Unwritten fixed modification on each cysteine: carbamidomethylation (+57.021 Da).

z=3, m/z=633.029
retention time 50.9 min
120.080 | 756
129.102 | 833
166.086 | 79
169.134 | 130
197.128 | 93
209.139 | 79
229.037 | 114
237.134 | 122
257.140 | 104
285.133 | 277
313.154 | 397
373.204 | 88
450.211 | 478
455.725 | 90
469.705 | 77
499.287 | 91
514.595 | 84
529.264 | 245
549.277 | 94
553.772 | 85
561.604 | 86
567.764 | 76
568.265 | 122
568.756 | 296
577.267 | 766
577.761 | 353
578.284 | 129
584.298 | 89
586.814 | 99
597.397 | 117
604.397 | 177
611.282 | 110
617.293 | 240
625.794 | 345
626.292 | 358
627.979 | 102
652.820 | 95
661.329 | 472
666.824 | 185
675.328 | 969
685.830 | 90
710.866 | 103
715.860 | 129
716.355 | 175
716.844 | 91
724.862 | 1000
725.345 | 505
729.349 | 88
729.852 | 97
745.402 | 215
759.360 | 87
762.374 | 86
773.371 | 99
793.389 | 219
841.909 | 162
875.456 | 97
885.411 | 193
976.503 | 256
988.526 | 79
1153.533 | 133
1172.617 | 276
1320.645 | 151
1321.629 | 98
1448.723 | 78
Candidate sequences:
#1 KELLLQPVTISRNEKE 0.90
Molecular formula: C83H145N23O27
Calculated mass: 1896.0680 Da
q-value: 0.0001
Protein: Actin-related protein 2/3 complex subunit 4 (ARPC4, P59998)
Residues: 44-59
Taxon: Homo sapiens
Observed mass: 1896.065 Da
Fragment annotation: 1172.617 (y10+), 976.503 (y8+), 597.397 (b5+), 586.814 (y10++), 875.456 (y7+), 762.374 (y6+)

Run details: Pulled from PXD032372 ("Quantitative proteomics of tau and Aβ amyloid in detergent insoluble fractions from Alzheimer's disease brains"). The material is from Homo sapiens. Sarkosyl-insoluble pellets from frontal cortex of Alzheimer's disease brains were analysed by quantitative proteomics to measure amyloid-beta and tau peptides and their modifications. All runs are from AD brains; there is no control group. Sample conditions: material: frontal cortex; clinical group: Alzheimer's disease. Proteolysis: Lys-N. How were the spectra acquired? On Orbitrap Eclipse, using HCD.